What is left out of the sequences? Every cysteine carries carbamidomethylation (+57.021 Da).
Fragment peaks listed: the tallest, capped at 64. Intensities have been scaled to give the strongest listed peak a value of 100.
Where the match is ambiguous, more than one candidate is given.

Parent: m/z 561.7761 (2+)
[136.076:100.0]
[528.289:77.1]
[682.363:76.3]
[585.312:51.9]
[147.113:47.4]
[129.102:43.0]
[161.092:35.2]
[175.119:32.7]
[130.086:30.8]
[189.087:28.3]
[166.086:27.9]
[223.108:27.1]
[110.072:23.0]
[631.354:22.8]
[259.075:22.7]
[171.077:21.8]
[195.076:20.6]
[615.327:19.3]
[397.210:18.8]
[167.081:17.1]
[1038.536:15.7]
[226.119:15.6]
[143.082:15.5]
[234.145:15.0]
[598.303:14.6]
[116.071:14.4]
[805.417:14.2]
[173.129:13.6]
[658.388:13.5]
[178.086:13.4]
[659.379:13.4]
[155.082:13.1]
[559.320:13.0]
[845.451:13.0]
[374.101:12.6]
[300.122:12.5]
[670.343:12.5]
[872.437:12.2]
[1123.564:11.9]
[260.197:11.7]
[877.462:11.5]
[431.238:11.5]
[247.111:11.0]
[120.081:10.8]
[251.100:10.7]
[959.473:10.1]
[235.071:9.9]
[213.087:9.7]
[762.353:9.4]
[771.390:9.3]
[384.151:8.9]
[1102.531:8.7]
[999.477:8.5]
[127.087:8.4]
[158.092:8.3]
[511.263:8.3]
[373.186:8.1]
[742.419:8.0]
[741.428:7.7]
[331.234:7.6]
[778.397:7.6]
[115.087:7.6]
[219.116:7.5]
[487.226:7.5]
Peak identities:
y1-H2O: 129.102
y1-NH3: 130.086
y1: 147.113
a2: 161.092
b2-H2O: 171.077
b2: 189.087
y2: 260.197
b3-H2O: 300.122
y3: 331.234
y5: 559.320
y6: 658.388
y7-CH4SO: 741.428
y7: 805.417
ID: TSEM[Oxidation]VNNAIK
Confidence: 99%
Other possibilities: none
Modified residues: oxidation on M4; Molecular formula: C45H79N13O18S; Error: -0.9 ppm; Share of listed intensity explained: 23%; Bond coverage: 7 of 9; Protein match: Late histone H1-like (LOC118278895, A0A9R0DHV2); Protein's organism: Spodoptera frugiperda; Residues whose order the peaks leave open: T1-S2

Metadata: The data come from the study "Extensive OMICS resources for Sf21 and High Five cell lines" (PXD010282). Species listed for the study: Spodoptera frugiperda and Trichoplusia ni. Recorded for this sample: strain: Sf21; material: cells; extract: tryptic peptides, high pH reversed-phase prefractionated; method: MaxQuant Andromeda peak list, HCD FTMS. Proteolytic enzyme: trypsin. Note that fragments of known charge are reported as if singly charged.